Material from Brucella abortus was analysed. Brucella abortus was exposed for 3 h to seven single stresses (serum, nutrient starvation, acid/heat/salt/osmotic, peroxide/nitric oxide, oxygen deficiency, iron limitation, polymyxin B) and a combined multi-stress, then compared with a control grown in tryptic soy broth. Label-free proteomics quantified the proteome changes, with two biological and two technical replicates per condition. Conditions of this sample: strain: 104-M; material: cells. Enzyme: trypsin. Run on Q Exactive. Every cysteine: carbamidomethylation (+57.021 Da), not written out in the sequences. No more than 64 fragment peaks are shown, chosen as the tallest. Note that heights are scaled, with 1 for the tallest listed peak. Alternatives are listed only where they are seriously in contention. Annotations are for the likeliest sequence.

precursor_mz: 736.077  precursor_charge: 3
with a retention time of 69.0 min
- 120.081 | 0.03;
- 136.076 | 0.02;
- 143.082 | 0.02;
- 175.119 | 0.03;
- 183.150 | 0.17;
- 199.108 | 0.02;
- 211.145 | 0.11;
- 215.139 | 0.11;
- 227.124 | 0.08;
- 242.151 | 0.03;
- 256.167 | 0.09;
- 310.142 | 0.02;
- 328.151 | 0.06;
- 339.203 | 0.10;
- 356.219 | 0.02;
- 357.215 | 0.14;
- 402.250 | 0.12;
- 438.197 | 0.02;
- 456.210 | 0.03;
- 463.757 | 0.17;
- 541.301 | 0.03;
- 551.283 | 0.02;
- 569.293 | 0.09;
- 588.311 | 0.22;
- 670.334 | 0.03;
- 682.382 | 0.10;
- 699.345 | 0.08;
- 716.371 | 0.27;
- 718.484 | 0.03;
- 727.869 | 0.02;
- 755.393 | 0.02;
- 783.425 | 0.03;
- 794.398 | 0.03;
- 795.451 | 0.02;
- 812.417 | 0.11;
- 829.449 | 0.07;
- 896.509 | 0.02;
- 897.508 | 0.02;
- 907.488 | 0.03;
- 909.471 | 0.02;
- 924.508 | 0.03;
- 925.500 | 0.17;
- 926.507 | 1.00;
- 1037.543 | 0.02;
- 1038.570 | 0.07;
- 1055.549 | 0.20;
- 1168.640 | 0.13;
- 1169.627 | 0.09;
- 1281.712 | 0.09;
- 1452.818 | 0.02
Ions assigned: y1 +R (175.119), y4 +GGL (402.250), y6 +GE (588.311), y7 +Q (716.371), y8 +I (829.449), y9 +P (926.507), y9^2+ (463.757), y10 +E (1055.549), y11 +L (1168.640), y12 +L (1281.712), b2 +AA (143.082), b3 +I (256.167), b4 +T (357.215), b8 (755.393), b9 +G (812.417), b10 +I (925.500), y7-17 (699.345), y9-17 (909.471), y10-18 (1037.543), b4-18 (339.203), b9-18 (794.398), b10-18 (907.488), a10 (897.508), int PI-28 (183.150), int TP (199.108), int PI (211.145), int IT (215.139), int IQ (242.151), int TPE-18 (310.142), int TPE (328.151), int LLE (356.219), int PETAG (456.210), int PETAGI (569.293)
Leading candidate: AAITPETAGILLEPIQGEGGLR, 99%
PTMs: none | Chemical formula: C97H164N26O32 | Backbone bonds with an ion: 14 of 21 | Taxon: Brucella abortus | Neutral mass: 2205.209 Da | Residues the ladder does not order: P5-A8, G17-E18, G19-L21